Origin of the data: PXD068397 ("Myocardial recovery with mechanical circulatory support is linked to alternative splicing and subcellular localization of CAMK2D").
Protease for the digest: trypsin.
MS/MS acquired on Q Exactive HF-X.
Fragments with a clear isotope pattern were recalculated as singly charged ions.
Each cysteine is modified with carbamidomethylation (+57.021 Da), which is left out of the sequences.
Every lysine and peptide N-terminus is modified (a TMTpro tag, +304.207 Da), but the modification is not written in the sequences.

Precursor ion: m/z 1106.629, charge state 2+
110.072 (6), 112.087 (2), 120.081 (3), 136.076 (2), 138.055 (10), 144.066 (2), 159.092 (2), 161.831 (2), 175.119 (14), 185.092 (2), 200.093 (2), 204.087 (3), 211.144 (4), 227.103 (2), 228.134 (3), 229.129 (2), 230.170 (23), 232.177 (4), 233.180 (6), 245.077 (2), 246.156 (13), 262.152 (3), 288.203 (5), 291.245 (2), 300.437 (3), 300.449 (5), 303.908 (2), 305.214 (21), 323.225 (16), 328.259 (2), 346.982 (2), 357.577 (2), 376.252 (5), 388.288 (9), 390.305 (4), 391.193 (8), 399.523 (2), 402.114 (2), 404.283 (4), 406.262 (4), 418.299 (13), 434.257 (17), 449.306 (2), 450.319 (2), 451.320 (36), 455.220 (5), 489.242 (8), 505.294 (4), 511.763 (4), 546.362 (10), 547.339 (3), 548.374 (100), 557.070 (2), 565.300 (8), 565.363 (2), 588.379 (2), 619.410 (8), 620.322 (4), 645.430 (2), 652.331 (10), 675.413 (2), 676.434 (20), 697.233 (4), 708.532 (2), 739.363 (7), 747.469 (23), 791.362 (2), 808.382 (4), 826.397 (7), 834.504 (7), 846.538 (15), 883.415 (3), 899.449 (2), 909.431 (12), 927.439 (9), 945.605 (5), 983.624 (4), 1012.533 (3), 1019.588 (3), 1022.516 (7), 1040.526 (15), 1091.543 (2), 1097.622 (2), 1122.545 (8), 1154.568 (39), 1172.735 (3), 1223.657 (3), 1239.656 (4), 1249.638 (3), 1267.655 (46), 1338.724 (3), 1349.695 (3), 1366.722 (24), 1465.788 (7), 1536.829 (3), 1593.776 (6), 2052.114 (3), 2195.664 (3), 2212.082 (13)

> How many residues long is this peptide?
It contains 16 residues.

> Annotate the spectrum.
y1 +K 451.320
y2 +P 548.374
y3 +A 619.410
y4 +G 676.434
y5 +A 747.469
y6 +V 846.538
y7 +V 945.605
y9 +NL 1172.735
b1 +E 434.257
b2 +M 565.300
b3 +S 652.331
b4 +S 739.363
b5 +S 826.397
b6 +T 927.439
b7 +L 1040.526
b8 +N 1154.568
b9 +L 1267.655
b10 +V 1366.722
b11 +V 1465.788
b12 +A 1536.829
b5-H2O 808.382
b6-H2O 909.431
b7-H2O 1022.516
b9-H2O 1249.638
b10-NH3 1349.695
a1 406.262
a6 899.449
a7 1012.533
a9 1239.656
a10 1338.724
parent-H2O++ 1097.622
internal LN 228.134
whole tag 305.214

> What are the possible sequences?
EMSSSTLNLVVAGAPK 0.99

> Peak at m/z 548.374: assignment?
The signal at m/z 548.374 corresponds to y2, namely the last 2 residues (PK), charge 1+.

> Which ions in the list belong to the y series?
y1, y2, y3, y4, y5, y6, y7 and y9.

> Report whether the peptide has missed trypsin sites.
It has none.

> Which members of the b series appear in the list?
b1, b2, b3, b4, b5, b6, b7, b8, b9, b10, b11 and b12.